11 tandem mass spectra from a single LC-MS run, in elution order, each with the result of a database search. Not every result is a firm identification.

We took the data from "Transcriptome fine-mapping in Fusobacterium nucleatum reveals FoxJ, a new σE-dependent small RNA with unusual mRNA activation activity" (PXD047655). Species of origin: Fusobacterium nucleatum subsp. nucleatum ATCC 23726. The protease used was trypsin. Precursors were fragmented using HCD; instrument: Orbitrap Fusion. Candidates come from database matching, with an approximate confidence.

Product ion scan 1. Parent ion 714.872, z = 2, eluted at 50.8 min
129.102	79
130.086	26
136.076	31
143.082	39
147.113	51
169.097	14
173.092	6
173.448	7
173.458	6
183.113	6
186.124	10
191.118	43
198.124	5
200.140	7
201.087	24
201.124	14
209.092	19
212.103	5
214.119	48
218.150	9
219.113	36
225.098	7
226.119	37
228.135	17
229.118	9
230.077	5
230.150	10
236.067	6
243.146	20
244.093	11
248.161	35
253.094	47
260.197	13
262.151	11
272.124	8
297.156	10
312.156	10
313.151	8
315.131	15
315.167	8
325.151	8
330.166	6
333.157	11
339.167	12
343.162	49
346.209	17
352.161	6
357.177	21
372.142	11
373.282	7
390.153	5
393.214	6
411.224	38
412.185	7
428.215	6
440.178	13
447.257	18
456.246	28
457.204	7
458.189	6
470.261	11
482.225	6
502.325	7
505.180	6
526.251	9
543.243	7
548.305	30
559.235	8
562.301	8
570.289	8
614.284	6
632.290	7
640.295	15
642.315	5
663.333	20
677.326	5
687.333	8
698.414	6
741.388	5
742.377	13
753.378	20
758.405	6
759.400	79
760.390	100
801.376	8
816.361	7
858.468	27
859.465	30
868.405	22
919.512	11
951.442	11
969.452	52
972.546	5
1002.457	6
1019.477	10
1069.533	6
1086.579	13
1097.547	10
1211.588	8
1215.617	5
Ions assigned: 129.10: y1-H2O; 130.09: y1-NH3; 147.11: y1; 200.14: y2-H2O; 201.12: y2-NH3; 218.15: y2; 230.08: b2; 315.17: a3; 325.15: b3-H2O; 343.16: b3; 440.18: b4-NH3; 457.20: b4; 1086.58: y10; 1097.55: b10; 1211.59: b11
Possible identities: {"DNINPEITISNAK": 0.85}
Formula: C60H101N17O23 | Matched intensity: 18% | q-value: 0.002 | Protein match: Autotransporter beta-domain protein (HMPREF3221_01577, A0A133NRD1) | Protein positions: 850-862
Probably co-isolated: FANKTDLNDYTK [z=2] - 219.11: b2; 248.16: y2; 333.16: b3; 411.22: y3; 526.25: y4; 562.30: b5; 640.30: y5; 677.33: b6; 753.38: y6; 868.41: y7; 969.45: y8; 1019.48: b9

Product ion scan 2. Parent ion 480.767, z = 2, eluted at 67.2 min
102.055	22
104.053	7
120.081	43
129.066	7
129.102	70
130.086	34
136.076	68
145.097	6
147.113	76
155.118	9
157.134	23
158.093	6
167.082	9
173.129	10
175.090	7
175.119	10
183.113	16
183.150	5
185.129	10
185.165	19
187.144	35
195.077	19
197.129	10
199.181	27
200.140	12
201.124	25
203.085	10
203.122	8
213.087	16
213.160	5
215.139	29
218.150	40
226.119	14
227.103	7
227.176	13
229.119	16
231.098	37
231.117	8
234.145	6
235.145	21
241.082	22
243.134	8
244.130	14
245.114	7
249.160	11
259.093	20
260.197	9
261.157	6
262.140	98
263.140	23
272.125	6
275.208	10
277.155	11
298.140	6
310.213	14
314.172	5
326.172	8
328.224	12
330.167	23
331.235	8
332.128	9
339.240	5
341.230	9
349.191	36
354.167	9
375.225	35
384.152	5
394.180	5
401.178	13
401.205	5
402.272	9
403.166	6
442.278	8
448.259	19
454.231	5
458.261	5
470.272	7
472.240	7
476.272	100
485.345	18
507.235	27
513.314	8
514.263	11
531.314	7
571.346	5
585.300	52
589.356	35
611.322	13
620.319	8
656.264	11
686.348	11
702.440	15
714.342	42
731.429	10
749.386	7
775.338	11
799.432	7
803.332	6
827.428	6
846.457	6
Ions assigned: 102.06: a1; 129.10: y1-H2O; 130.09: y1-NH3; 147.11: y1; 231.10: a2; 241.08: b2-H2O; 244.13: y2-H2O; 245.11: y2-NH3; 259.09: b2; 262.14: y2; 310.21: internal-LIT-H2O; 328.22: internal-LIT; 330.17: internal-TLD; 354.17: b3-H2O; 375.23: y3; 458.26: y4-H2O; 476.27: y4; 571.35: y5-H2O; 589.36: y5; 702.44: y6
Possible identities: {"EELITLDK": 0.99}
Formula: C42H73N9O16 | Matched intensity: 38% | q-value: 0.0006 | Protein match: Cupin domain protein (pmi, D5RFS1) | Protein positions: 36-43
Probably co-isolated: ALREDELYVMAK [z=3] - 185.13: b2; 218.15: y2; 341.23: b3; 349.19: y3; 448.26: y4; 470.27: b4; 585.30: b5; 611.32: y5; 714.34: b6; 827.43: b7

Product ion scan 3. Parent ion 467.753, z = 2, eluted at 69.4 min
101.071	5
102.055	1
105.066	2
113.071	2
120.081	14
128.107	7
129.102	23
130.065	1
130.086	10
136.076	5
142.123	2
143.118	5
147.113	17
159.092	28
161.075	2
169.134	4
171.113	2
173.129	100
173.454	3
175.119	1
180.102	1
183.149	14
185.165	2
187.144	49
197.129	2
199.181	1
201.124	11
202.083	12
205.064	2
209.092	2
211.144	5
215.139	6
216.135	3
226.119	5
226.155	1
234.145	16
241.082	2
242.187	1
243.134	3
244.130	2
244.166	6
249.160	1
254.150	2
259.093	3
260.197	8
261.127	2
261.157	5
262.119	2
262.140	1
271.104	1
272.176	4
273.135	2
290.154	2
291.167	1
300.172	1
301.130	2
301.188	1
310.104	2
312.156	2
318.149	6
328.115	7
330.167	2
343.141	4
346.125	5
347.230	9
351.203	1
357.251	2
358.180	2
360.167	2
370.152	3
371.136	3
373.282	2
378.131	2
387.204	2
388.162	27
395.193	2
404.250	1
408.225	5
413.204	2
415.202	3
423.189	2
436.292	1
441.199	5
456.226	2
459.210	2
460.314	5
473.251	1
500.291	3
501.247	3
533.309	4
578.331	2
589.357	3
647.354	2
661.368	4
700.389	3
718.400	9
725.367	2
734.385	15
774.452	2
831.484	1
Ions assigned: 129.10: y1-H2O; 130.09: y1-NH3; 147.11: y1; 159.09: imm(W); 173.13: a2; 201.12: b2; 216.14: y2-H2O; 234.15: y2; 347.23: y3; 370.15: internal-SNW-H2O; 387.20: internal-WIS; 388.16: internal-SNW; 501.25: internal-ISNW; 533.31: y4; 647.35: y5; 734.39: y6
Possible identities: {"SISNWISK": 0.90}
Formula: C42H67N11O13 | Matched intensity: 46% | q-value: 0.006 | Protein match: Peptidase, S9A/B/C family, catalytic domain protein (dap2, D5RCG9) | Protein positions: 544-551

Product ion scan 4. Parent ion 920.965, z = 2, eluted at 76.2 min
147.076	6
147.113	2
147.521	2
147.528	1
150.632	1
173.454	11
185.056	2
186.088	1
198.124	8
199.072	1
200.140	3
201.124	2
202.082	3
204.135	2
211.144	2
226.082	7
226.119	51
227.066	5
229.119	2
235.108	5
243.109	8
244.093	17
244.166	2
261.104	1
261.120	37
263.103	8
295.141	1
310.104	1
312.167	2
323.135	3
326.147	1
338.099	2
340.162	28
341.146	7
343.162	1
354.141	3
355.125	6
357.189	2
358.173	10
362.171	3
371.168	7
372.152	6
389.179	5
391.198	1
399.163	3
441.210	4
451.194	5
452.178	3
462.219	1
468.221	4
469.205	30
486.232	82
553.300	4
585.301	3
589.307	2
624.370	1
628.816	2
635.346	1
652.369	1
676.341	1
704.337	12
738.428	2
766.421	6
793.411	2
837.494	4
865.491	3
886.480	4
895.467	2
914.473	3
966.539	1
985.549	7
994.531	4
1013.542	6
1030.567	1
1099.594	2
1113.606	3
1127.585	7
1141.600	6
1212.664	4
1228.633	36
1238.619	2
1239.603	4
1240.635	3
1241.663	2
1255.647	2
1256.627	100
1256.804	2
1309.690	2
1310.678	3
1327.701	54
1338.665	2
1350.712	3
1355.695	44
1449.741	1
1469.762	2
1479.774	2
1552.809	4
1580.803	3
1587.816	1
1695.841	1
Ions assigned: 147.08: y1; 198.12: internal-PQ-CO; 201.12: internal-VE-CO; 211.14: internal-PL; 226.12: internal-PQ; 229.12: internal-VE; 235.11: a2; 243.11: y2-H2O; 244.09: y2-NH3; 261.12: y2; 263.10: b2; 340.16: internal-PQN; 343.16: internal-VNE; 362.17: b3; 371.17: y3-H2O; 372.15: y3-NH3; 389.18: y3; 468.22: y4-H2O; 469.21: y4-NH3; 486.23: y4; 553.30: internal-PLVNE; 585.30: y5; 628.82: b11^2+; 652.37: internal-PLVNEV; 676.34: a6; 704.34: b6; 886.48: a8; 914.47: b8; 985.55: a9; 1013.54: b9; 1099.59: a10; 1127.59: b10; 1228.63: a11; 1238.62: b11-H2O; 1239.60: b11-NH3; 1256.63: b11; 1327.70: a12; 1338.67: b12-NH3; 1350.71: y12; 1355.70: b12; 1552.81: a14; 1580.80: b14
Possible identities: {"DFVEGRPLVNEVPQNQ": 0.99}
Formula: C80H125N23O27 | Matched intensity: 79% | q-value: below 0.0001 | Protein match: 2-hydroxyacid dehydrogenase (FN0511, Q8RG11) | Protein positions: 320-335

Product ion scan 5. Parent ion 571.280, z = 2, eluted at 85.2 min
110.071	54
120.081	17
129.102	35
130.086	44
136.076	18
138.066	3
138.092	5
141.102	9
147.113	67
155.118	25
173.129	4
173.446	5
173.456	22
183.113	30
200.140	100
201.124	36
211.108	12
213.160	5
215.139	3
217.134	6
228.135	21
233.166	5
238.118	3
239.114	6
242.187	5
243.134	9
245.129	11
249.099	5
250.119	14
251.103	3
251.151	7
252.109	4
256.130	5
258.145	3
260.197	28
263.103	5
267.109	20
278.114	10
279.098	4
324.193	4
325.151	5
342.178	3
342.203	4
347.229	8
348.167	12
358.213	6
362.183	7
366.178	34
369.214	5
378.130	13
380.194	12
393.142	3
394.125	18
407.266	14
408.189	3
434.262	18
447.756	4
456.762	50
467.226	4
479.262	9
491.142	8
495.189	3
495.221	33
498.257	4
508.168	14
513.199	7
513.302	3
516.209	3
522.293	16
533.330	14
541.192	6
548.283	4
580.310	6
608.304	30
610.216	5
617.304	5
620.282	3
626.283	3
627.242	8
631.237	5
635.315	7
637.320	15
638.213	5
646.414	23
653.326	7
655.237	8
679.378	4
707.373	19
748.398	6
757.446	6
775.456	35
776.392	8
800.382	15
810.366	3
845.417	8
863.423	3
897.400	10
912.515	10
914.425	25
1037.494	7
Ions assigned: 120.08: imm(F); 129.10: y1-H2O; 130.09: y1-NH3; 136.08: imm(Y); 147.11: y1; 200.14: a2; 211.11: b2-NH3; 228.14: b2; 242.19: y2-H2O; 260.20: y2; 325.15: b3-NH3; 342.18: b3; 378.13: internal-DDF; 393.14: internal-NYD; 394.13: internal-YDD; 407.27: y3; 508.17: internal-NYDD; 522.29: y4; 541.19: internal-YDDF; 637.32: y5; 800.38: y6; 897.40: y7-NH3; 914.43: y7
Possible identities: {"NLNYDDFIK": 0.99}
Formula: C52H76N12O17 | Matched intensity: 38% | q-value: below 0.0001 | Protein match: PH domain-containing protein (HMPREF0397_0053, D5RA18) | Protein positions: 267-275
Probably co-isolated: DLHELVSSIK [z=2] - 347.23: y3; 366.18: b3; 434.26: y4; 495.22: b4; 533.33: y5; 608.30: b5; 646.41: y6; 707.37: b6; 775.46: y7; 912.52: y8

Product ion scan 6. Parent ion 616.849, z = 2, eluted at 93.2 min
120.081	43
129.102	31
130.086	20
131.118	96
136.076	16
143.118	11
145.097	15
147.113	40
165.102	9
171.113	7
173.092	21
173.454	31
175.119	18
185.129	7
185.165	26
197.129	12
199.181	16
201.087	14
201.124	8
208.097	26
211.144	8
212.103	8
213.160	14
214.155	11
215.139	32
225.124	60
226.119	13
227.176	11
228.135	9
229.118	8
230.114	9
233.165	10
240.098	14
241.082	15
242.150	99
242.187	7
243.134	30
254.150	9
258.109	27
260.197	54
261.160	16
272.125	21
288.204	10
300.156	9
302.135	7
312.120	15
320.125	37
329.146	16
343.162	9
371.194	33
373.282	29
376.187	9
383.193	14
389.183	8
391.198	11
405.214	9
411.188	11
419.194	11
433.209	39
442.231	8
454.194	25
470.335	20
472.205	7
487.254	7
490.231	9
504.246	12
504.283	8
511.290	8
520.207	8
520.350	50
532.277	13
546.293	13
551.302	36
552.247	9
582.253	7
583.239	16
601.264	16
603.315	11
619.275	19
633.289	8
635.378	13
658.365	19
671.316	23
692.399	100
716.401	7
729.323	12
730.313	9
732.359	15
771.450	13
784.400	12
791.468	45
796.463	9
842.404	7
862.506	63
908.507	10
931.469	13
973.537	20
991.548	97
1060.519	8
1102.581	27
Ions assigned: 120.08: imm(F); 129.10: y1-H2O; 130.09: y1-NH3; 143.12: internal-AV-CO; 147.11: y1; 171.11: internal-AV; 199.18: internal-LL-CO; 201.09: internal-EA; 214.16: a2; 225.12: b2-NH3; 227.18: internal-LL; 228.14: internal-AVG; 230.11: internal-QE-CO; 233.17: internal-FL-CO; 240.10: internal-QE-H2O; 242.15: b2; 242.19: y2-H2O; 258.11: internal-QE; 260.20: y2; 261.16: internal-FL; 272.13: internal-VGD; 300.16: internal-EAV; 320.13: internal-GDF; 329.15: internal-QEA; 343.16: internal-AVGD; 371.19: b3; 373.28: y3; 376.19: internal-DFL; 419.19: internal-VGDF; 433.21: internal-GDFL; 442.23: b4; 520.35: y4; 551.30: y10-H2O^2+; 635.38: y5; 692.40: y6; 791.47: y7; 842.40: b8-H2O; 862.51: y8; 973.54: y9-H2O; 991.55: y9; 1102.58: y10-NH3
Possible identities: {"IQEAVGDFLLK": 0.99}
Formula: C57H93N13O17 | Matched intensity: 58% | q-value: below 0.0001 | Protein match: V-type ATP synthase alpha chain (ntpA, D5RFM7) | Protein positions: 94-104
Probably co-isolated: TAEFIGEYFR [z=2] - 173.09: b2; 175.12: y1; 302.14: b3; 671.32: y5; 784.40: y6; 931.47: y7; 1060.52: y8

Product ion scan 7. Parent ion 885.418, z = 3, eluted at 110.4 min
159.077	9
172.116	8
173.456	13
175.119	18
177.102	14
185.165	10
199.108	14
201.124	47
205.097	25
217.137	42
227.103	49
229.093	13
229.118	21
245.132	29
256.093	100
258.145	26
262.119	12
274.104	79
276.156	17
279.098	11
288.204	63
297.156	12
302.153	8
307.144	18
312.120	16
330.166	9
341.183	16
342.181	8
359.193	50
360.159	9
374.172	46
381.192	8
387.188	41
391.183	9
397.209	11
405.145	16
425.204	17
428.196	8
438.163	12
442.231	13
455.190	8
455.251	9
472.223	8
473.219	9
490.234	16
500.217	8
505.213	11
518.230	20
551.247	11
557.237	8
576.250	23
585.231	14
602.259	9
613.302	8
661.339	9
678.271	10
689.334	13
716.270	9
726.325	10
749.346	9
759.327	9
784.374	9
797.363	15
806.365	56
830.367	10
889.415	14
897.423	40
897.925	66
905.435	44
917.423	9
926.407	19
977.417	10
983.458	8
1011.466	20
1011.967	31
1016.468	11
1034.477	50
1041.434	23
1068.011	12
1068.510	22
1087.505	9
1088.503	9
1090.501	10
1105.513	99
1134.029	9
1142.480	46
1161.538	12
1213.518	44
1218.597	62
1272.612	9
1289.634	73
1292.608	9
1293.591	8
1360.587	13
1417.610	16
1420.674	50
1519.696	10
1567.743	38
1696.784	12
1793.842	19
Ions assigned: none
Possible identities: unidentified
Some peaks fit a peptide that may have been co-isolated: GTDIMLGGNPEFMALAEVGSRDDEK [z=3] - 159.08: b2; 274.10: b3; 276.16: y2; 387.19: b4; 391.18: y3; 518.23: b5; 749.35: y6; 806.37: y7; 905.44: y8; 1034.48: y9; 1105.51: y10; 1218.60: y11; 1289.63: y12; 1420.67: y13; 1567.74: y14; 1696.78: y15; 1793.84: y16

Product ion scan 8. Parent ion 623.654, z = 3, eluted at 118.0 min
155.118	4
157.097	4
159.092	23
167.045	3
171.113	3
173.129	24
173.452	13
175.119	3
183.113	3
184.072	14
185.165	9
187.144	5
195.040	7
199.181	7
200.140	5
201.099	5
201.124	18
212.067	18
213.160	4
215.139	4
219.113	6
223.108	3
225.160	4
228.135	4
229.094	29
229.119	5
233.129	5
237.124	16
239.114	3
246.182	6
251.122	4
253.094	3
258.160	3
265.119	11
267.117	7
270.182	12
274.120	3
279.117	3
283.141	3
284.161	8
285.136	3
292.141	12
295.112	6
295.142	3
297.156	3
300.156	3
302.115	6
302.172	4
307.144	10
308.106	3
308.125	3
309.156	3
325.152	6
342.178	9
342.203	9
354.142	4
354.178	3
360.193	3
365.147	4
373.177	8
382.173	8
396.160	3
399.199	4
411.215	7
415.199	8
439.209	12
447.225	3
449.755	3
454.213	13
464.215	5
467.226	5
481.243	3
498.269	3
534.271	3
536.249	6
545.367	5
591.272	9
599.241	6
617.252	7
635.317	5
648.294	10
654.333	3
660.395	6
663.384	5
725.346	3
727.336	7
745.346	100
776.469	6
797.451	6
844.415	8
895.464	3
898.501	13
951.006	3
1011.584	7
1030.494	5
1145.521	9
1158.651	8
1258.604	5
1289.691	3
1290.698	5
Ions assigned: 159.09: imm(W); 201.10: a2; 212.07: b2-NH3; 229.09: b2; 270.18: internal-LGV; 292.14: internal-PGH; 307.14: y2; 325.15: b3-NH3; 342.18: b3; 342.20: internal-ILD; 373.18: y6^2+; 382.17: b4-NH3; 399.20: b4; 415.20: internal-LDW; 439.21: internal-PGHF; 454.21: y3; 481.24: b5-NH3; 498.27: b5; 591.27: y4; 599.24: internal-PGHFC(+57.02); 648.29: y5; 745.35: y6; 844.42: y7; 1030.49: y8; 1145.52: y9; 1258.60: y10
Possible identities: {"NNLGVILDWVPGHFC(+57.02)K": 0.99}
Formula: C86H129N23O22S | Matched intensity: 46% | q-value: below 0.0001 | Protein match: 1,4-alpha-glucan branching enzyme GlgB (glgB, Q8RF62) | Protein positions: 226-241
Probably co-isolated: LSLTYMFITHDLSVVK [z=3] - 201.12: b2; 246.18: y2; 545.37: y5; 660.40: y6; 797.45: y7; 898.50: y8; 1011.58: y9; 1158.65: y10; 1289.69: y11

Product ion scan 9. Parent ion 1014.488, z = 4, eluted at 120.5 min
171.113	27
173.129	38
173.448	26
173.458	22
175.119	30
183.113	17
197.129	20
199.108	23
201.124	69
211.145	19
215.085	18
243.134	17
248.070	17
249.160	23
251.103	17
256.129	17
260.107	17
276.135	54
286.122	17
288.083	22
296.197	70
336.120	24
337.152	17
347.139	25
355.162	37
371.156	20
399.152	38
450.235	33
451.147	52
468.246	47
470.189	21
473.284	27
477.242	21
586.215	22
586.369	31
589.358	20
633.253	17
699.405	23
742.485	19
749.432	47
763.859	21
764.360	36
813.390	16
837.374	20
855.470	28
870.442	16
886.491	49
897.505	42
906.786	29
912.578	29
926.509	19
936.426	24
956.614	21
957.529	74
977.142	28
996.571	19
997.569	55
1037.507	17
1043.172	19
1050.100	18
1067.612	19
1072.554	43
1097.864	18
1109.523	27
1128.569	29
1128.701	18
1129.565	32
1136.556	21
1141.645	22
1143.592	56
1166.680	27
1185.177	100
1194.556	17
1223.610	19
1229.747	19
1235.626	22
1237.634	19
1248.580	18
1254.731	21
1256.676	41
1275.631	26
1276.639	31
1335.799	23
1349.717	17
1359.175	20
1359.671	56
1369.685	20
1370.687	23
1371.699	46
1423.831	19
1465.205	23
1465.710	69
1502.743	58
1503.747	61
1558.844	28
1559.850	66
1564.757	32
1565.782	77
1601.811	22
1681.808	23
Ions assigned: none
Possible identities: no confident match
Some peaks fit a peptide that may have been co-isolated: ISIYGDDYPTPDGTC(+57.02)IRDYIHVMDLADAHYLALNR [z=4] - 175.12: y1; 201.12: b2; 473.28: y4; 586.37: y5; 749.43: y6; 886.49: y7; 957.53: y8; 1072.55: y9; 1143.59: y10; 1256.68: y11; 1371.70: y12; 1502.74: y13; 1601.81: y14

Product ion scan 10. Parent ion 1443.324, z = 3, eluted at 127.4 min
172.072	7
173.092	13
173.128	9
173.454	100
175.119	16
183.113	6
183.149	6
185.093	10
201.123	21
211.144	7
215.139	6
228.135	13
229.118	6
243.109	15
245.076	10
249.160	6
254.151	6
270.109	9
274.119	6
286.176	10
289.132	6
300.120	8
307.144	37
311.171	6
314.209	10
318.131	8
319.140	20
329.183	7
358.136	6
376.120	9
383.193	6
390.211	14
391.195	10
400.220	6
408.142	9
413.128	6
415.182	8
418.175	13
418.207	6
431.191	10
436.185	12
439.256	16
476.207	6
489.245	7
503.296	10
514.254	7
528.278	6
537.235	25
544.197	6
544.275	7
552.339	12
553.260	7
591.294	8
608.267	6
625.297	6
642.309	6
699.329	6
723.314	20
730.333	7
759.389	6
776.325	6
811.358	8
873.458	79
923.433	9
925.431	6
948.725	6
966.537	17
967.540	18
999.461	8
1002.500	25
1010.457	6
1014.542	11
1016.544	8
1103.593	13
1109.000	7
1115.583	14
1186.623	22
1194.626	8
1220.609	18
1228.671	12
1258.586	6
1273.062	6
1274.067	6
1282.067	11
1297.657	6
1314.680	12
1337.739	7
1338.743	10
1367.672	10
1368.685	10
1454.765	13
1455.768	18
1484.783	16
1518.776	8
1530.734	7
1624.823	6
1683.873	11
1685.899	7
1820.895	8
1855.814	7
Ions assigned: none
Possible identities: unidentified

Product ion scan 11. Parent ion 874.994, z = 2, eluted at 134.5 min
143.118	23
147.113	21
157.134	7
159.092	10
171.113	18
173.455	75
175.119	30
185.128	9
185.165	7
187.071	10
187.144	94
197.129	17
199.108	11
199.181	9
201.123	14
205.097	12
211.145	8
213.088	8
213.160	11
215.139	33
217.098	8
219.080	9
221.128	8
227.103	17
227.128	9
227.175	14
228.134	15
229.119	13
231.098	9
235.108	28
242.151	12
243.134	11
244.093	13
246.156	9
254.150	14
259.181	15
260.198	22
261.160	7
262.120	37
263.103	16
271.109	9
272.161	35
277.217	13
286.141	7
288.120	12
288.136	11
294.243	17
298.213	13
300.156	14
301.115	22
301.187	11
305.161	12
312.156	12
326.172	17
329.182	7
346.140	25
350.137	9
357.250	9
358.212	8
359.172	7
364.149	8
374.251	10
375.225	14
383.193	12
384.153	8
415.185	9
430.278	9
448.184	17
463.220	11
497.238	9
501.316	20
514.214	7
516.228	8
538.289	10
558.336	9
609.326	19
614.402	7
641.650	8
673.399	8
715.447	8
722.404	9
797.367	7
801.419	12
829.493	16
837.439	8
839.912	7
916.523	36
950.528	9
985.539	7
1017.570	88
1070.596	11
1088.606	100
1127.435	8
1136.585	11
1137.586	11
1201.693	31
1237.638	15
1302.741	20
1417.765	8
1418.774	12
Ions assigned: none
Possible identities: none found
Some peaks fit a peptide that may have been co-isolated: FGGADTLATSNTIAAAIR [z=2] - 175.12: y1; 205.10: b2; 262.12: b3; 430.28: y4; 448.18: b5; 501.32: y5; 614.40: y6; 715.45: y7; 829.49: y8; 916.52: y9; 1017.57: y10; 1088.61: y11; 1201.69: y12; 1302.74: y13; 1417.77: y14